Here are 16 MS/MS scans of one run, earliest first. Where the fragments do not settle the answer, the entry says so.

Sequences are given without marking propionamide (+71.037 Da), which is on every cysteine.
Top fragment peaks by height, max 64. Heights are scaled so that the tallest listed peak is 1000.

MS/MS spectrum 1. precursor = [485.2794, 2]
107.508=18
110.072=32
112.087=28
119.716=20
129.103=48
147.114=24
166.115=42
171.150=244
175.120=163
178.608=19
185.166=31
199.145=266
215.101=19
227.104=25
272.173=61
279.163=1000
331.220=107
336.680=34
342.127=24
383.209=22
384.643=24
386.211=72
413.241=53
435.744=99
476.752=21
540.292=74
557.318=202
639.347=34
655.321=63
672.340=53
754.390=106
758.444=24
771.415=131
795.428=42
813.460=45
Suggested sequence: VVVDPERR (strong)
Precursor error: +4.0 ppm
Bond coverage: 6 of 7
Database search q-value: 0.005
Protein: Glycine--tRNA ligase beta subunit (glyS, A0A1M6A5V4)
Measured neutral mass: 968.544 Da
Fragment matches:
107.508=18 <unassigned>
110.072=32 <unassigned>
112.087=28 <imm R-17>
119.716=20 <unassigned>
129.103=48 <unassigned>
147.114=24 <unassigned>
166.115=42 <unassigned>
171.150=244 <a2>
175.120=163 <y1>
178.608=19 <unassigned>
185.166=31 <unassigned>
199.145=266 <b2>
215.101=19 <unassigned>
227.104=25 <internal-PE>
272.173=61 <unassigned>
279.163=1000 <y4^2>
331.220=107 <y2>
336.680=34 <y5^2>
342.127=24 <unassigned>
383.209=22 <internal-PER>
384.643=24 <unassigned>
386.211=72 <y6^2>
413.241=53 <b4>
435.744=99 <y7^2>
476.752=21 <unassigned>
540.292=74 <y4-17>
557.318=202 <y4>
639.347=34 <unassigned>
655.321=63 <y5-17>
672.340=53 <y5>
754.390=106 <y6-17>
758.444=24 <unassigned>
771.415=131 <y6>
795.428=42 <unassigned>
813.460=45 <unassigned>

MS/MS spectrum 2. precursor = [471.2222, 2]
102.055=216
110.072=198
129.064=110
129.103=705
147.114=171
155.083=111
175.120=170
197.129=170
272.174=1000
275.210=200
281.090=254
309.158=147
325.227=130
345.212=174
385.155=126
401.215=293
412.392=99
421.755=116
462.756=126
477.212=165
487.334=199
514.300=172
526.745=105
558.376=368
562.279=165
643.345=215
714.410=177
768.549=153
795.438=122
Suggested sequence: no reliable match
Measured neutral mass: 940.430 Da

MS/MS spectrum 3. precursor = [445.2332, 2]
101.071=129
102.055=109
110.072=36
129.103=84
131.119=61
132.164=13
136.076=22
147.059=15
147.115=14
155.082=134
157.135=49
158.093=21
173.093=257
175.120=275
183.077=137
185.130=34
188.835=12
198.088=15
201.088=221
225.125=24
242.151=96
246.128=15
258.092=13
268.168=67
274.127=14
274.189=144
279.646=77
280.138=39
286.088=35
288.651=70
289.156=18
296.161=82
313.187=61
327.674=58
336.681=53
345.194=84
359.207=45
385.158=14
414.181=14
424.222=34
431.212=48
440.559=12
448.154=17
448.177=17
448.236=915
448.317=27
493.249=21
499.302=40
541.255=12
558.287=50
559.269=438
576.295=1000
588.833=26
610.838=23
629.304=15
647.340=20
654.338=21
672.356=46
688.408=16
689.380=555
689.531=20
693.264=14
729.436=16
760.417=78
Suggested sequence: EALQCVR (very strong)
Precursor error: +3.5 ppm
Bond coverage: 6 of 6
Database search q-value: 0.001
Measured neutral mass: 888.452 Da
Fragment matches:
101.071=129 <imm Q>
102.055=109 <a1>
110.072=36 <unassigned>
129.103=84 <unassigned>
131.119=61 <unassigned>
132.164=13 <unassigned>
136.076=22 <unassigned>
147.059=15 <unassigned>
147.115=14 <unassigned>
155.082=134 <unassigned>
157.135=49 <internal-AL-28>
158.093=21 <y1-17>
173.093=257 <a2>
175.120=275 <y1>
183.077=137 <b2-18>
185.130=34 <internal-AL>
188.835=12 <unassigned>
198.088=15 <unassigned>
201.088=221 <b2>
225.125=24 <unassigned>
242.151=96 <internal-LQ>
246.128=15 <unassigned>
258.092=13 <unassigned>
268.168=67 <unassigned>
274.127=14 <unassigned>
274.189=144 <y2>
279.646=77 <unassigned>
280.138=39 <y4-17^2>
286.088=35 <unassigned>
288.651=70 <y4^2>
289.156=18 <unassigned>
296.161=82 <b3-18>
313.187=61 <internal-ALQ>
327.674=58 <unassigned>
336.681=53 <y5-17^2>
345.194=84 <y5^2>
359.207=45 <unassigned>
385.158=14 <unassigned>
414.181=14 <unassigned>
424.222=34 <b4-18>
431.212=48 <y3-17>
440.559=12 <unassigned>
448.154=17 <unassigned>
448.177=17 <unassigned>
448.236=915 <y3>
448.317=27 <unassigned>
493.249=21 <unassigned>
499.302=40 <unassigned>
541.255=12 <unassigned>
558.287=50 <y4-18>
559.269=438 <y4-17>
576.295=1000 <y4>
588.833=26 <unassigned>
610.838=23 <unassigned>
629.304=15 <unassigned>
647.340=20 <unassigned>
654.338=21 <unassigned>
672.356=46 <y5-17>
688.408=16 <unassigned>
689.380=555 <y5>
689.531=20 <unassigned>
693.264=14 <unassigned>
729.436=16 <unassigned>
760.417=78 <y6>

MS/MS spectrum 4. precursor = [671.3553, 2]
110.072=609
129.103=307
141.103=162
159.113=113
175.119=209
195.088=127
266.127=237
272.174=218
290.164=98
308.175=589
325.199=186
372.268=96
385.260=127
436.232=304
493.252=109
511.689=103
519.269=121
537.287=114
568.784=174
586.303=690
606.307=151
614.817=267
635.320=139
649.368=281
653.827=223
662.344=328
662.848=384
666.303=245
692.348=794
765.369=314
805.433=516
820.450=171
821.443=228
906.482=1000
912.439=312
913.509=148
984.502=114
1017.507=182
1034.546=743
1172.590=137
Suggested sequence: K(ac)HQGLTPSEFR (strong)
Precursor error: +9.2 ppm
Bond coverage: 6 of 10
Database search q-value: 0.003
Protein: Stage 0 sporulation protein A homolog (GFC01_02730, A0A6N7IMP4)
Measured neutral mass: 1340.696 Da
Fragment matches:
110.072=609 <imm H>
129.103=307 <unassigned>
141.103=162 <unassigned>
159.113=113 <unassigned>
175.119=209 <y1>
195.088=127 <unassigned>
266.127=237 <internal-HQ>
272.174=218 <unassigned>
290.164=98 <b2-18>
308.175=589 <b2>
325.199=186 <unassigned>
372.268=96 <unassigned>
385.260=127 <unassigned>
436.232=304 <b3>
493.252=109 <b4>
511.689=103 <unassigned>
519.269=121 <unassigned>
537.287=114 <unassigned>
568.784=174 <unassigned>
586.303=690 <y10^2>
606.307=151 <unassigned>
614.817=267 <unassigned>
635.320=139 <y5>
649.368=281 <unassigned>
653.827=223 <unassigned>
662.344=328 <precursor-18^2>
662.848=384 <precursor-17^2>
666.303=245 <unassigned>
692.348=794 <unassigned>
765.369=314 <unassigned>
805.433=516 <unassigned>
820.450=171 <unassigned>
821.443=228 <unassigned>
906.482=1000 <y8>
912.439=312 <unassigned>
913.509=148 <unassigned>
984.502=114 <unassigned>
1017.507=182 <y9-17>
1034.546=743 <y9>
1172.590=137 <unassigned>

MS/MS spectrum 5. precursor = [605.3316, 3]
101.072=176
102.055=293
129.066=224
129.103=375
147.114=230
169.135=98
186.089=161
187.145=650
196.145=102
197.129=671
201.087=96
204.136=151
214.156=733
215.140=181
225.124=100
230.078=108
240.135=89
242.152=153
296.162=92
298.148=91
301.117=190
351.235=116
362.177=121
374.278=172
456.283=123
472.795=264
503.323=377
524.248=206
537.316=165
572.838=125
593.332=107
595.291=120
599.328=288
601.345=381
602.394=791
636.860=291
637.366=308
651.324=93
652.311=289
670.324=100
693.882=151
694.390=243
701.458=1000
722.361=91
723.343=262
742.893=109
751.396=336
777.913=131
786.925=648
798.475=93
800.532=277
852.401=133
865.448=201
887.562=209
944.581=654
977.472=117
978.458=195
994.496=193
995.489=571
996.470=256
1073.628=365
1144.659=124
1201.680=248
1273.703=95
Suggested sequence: no peptide assigned
Measured neutral mass: 1812.973 Da
Some peaks fit a peptide that may have been co-isolated: QIANNAGAEGSVVVEKVK (3+, m/z 605.00): 147.114: y1, 242.152: b2, 374.278: y3, 503.323: y4, 701.458: y6, 887.562: y8, 944.581: y9, 1144.659: y11, 1201.680: y12

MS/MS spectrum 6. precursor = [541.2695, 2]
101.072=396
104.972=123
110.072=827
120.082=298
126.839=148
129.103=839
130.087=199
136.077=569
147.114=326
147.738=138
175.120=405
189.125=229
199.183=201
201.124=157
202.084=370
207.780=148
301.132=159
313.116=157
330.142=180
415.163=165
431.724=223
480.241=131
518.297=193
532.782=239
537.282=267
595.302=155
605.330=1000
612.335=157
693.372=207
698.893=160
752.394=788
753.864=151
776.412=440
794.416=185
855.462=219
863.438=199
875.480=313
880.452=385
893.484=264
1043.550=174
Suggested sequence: none found
Measured neutral mass: 1080.524 Da

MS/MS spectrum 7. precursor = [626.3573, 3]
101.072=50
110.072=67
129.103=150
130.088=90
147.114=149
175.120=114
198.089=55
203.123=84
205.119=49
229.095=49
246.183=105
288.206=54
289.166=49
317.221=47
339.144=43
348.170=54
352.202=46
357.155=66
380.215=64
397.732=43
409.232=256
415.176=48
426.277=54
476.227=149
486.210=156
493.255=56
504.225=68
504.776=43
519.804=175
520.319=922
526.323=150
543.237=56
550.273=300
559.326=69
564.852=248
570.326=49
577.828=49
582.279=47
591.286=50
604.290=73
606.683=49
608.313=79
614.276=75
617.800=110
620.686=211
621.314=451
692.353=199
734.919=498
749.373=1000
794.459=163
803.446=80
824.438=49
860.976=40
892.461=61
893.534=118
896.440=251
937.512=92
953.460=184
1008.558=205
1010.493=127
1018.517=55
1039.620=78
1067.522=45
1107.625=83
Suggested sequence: RLYVVILRDPQDHPR (weak)
Measured neutral mass: 1876.050 Da
Fragment matches:
101.072=50 <imm Q>
110.072=67 <imm H>
129.103=150 <unassigned>
130.088=90 <unassigned>
147.114=149 <unassigned>
175.120=114 <y1>
198.089=55 <unassigned>
203.123=84 <unassigned>
205.119=49 <y3^2>
229.095=49 <unassigned>
246.183=105 <unassigned>
288.206=54 <unassigned>
289.166=49 <unassigned>
317.221=47 <unassigned>
339.144=43 <unassigned>
348.170=54 <unassigned>
352.202=46 <unassigned>
357.155=66 <unassigned>
380.215=64 <unassigned>
397.732=43 <unassigned>
409.232=256 <y3>
415.176=48 <unassigned>
426.277=54 <unassigned>
476.227=149 <unassigned>
486.210=156 <unassigned>
493.255=56 <unassigned>
504.225=68 <unassigned>
504.776=43 <unassigned>
519.804=175 <unassigned>
520.319=922 <unassigned>
526.323=150 <unassigned>
543.237=56 <unassigned>
550.273=300 <unassigned>
559.326=69 <unassigned>
564.852=248 <b9^2>
570.326=49 <unassigned>
577.828=49 <unassigned>
582.279=47 <unassigned>
591.286=50 <unassigned>
604.290=73 <unassigned>
606.683=49 <unassigned>
608.313=79 <unassigned>
614.276=75 <unassigned>
617.800=110 <unassigned>
620.686=211 <precursor-17^3>
621.314=451 <unassigned>
692.353=199 <unassigned>
734.919=498 <b12^2>
749.373=1000 <y6>
794.459=163 <unassigned>
803.446=80 <b13^2>
824.438=49 <unassigned>
860.976=40 <y14^2>
892.461=61 <unassigned>
893.534=118 <unassigned>
896.440=251 <unassigned>
937.512=92 <unassigned>
953.460=184 <unassigned>
1008.558=205 <unassigned>
1010.493=127 <unassigned>
1018.517=55 <unassigned>
1039.620=78 <unassigned>
1067.522=45 <unassigned>
1107.625=83 <unassigned>

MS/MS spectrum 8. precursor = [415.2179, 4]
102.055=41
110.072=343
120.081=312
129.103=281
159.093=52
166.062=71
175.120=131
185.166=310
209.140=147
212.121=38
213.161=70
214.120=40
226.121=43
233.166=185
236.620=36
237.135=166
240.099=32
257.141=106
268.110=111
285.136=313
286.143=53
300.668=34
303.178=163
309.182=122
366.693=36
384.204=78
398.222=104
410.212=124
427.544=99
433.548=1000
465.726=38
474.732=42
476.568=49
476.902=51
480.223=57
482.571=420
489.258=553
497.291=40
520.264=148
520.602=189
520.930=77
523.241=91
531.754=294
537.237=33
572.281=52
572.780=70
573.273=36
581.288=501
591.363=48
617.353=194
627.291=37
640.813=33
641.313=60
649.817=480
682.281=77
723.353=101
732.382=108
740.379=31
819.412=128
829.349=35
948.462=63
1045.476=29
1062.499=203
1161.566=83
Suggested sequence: no peptide assigned
Measured neutral mass: 1656.842 Da

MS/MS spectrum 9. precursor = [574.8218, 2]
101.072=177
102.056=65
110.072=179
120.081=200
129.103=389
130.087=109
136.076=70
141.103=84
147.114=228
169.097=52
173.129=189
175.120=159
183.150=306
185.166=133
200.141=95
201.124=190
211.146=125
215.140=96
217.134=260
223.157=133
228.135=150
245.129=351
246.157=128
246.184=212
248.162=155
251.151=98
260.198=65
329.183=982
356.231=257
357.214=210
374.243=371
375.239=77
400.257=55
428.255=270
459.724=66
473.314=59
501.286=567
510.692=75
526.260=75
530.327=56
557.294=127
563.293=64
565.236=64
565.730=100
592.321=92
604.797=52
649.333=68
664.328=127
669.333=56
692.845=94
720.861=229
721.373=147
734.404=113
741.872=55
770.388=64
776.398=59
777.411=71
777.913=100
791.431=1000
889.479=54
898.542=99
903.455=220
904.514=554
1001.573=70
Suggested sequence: unassigned
Measured neutral mass: 1147.629 Da

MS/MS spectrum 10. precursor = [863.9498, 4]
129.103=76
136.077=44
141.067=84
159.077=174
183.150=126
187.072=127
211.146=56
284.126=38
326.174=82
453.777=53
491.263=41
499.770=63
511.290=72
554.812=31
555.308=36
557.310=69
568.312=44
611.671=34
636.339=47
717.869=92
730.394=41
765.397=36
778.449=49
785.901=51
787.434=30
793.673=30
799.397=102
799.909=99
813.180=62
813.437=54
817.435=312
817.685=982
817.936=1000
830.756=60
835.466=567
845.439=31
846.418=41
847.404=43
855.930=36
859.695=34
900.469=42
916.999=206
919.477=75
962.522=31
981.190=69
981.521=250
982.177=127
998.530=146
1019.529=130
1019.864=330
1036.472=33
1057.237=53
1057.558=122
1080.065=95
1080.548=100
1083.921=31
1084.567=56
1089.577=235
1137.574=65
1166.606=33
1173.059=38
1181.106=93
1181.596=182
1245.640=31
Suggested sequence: unknown
Measured neutral mass: 3451.770 Da

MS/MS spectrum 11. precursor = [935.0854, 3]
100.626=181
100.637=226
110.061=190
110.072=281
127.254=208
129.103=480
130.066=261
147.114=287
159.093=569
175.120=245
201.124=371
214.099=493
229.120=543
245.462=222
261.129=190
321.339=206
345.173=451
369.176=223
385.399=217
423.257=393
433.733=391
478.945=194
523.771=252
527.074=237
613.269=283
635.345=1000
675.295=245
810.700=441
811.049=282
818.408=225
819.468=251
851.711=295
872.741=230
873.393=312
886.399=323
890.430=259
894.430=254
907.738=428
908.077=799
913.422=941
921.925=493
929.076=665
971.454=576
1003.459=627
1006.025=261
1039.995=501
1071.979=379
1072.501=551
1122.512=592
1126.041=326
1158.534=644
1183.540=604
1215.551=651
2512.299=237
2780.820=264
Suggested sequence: none found
Measured neutral mass: 2802.234 Da

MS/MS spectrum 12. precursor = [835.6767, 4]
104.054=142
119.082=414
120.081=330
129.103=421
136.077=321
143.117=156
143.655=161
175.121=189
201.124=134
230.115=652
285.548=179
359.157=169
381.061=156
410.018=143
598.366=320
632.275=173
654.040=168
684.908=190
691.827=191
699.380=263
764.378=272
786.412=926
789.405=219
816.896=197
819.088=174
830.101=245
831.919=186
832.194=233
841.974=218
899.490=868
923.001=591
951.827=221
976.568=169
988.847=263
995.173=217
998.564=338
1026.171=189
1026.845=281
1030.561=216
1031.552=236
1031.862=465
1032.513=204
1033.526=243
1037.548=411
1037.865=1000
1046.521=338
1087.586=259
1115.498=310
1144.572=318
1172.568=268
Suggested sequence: TQEEFFHTFNTLYEANKQIVISSDRPPK (strong)
Precursor error: +6.1 ppm
Bond coverage: 7 of 27
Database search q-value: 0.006
Protein: Chromosomal replication initiator protein DnaA (dnaA, A0A1M6D235)
Measured neutral mass: 3338.678 Da
Fragment matches:
104.054=142 <unassigned>
119.082=414 <unassigned>
120.081=330 <imm F>
129.103=421 <y1-18>
136.077=321 <imm Y>
143.117=156 <unassigned>
143.655=161 <unassigned>
175.121=189 <unassigned>
201.124=134 <unassigned>
230.115=652 <b2>
285.548=179 <unassigned>
359.157=169 <b3>
381.061=156 <unassigned>
410.018=143 <unassigned>
598.366=320 <unassigned>
632.275=173 <b10-18^2>
654.040=168 <unassigned>
684.908=190 <unassigned>
691.827=191 <unassigned>
699.380=263 <y6>
764.378=272 <unassigned>
786.412=926 <y7>
789.405=219 <unassigned>
816.896=197 <unassigned>
819.088=174 <unassigned>
830.101=245 <unassigned>
831.919=186 <unassigned>
832.194=233 <unassigned>
841.974=218 <unassigned>
899.490=868 <y8>
923.001=591 <y16^2>
951.827=221 <unassigned>
976.568=169 <unassigned>
988.847=263 <unassigned>
995.173=217 <unassigned>
998.564=338 <y9>
1026.171=189 <unassigned>
1026.845=281 <unassigned>
1030.561=216 <unassigned>
1031.552=236 <unassigned>
1031.862=465 <unassigned>
1032.513=204 <unassigned>
1033.526=243 <unassigned>
1037.548=411 <unassigned>
1037.865=1000 <unassigned>
1046.521=338 <unassigned>
1087.586=259 <unassigned>
1115.498=310 <unassigned>
1144.572=318 <unassigned>
1172.568=268 <unassigned>

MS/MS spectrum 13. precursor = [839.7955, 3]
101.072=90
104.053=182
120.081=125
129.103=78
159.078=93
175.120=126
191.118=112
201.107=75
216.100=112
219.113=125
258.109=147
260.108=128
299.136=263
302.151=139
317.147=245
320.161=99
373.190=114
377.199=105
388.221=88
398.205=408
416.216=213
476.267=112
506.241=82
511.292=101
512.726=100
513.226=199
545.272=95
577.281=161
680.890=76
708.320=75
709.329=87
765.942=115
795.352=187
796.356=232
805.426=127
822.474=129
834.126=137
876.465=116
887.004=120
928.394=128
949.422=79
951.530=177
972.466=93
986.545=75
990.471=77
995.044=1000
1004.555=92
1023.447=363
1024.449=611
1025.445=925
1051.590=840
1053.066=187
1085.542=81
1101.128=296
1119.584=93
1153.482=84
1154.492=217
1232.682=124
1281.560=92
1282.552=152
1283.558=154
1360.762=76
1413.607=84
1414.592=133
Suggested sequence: not identified
Measured neutral mass: 2516.365 Da
Some peaks fit a peptide that may have been co-isolated: AFTATAGPGNTLMQEPMSMAEAMR (3+, m/z 838.39): 175.120: y1, 219.113: b2, 320.161: b3, 377.199: y3, 506.241: y4, 708.320: y6, 795.352: y7, 1023.447: y9

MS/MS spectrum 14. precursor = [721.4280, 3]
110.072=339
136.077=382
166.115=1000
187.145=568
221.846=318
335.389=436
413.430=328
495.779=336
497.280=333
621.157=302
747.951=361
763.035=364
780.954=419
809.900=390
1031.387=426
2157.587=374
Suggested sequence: no peptide assigned
Measured neutral mass: 2161.262 Da

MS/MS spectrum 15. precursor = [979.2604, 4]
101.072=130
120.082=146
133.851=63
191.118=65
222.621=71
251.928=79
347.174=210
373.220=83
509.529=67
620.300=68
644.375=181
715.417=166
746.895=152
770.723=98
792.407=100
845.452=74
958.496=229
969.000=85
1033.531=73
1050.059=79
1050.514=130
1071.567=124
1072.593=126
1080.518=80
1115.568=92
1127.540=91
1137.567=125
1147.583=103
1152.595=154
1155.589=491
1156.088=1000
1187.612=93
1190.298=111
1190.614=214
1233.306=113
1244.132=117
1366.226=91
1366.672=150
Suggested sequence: not identified
Measured neutral mass: 3913.012 Da

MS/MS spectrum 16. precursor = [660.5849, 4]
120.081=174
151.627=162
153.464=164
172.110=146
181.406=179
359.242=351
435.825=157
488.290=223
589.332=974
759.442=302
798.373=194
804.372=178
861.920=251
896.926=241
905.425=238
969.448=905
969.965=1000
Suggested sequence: no peptide assigned
Measured neutral mass: 2638.310 Da

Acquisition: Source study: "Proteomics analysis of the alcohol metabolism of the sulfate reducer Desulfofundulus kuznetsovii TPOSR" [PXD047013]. Origin (species): Desulfofundulus sp. TPOSR. The sample: strain: TPOSR (DSM 110707); genome: GCF_011393055.1; material: cells; treatment: lactate (20 mM) as electron donor; time: mid-exponential phase. Digestion was done with trypsin. Instrument and fragmentation method: Orbitrap Exploris 480, HCD.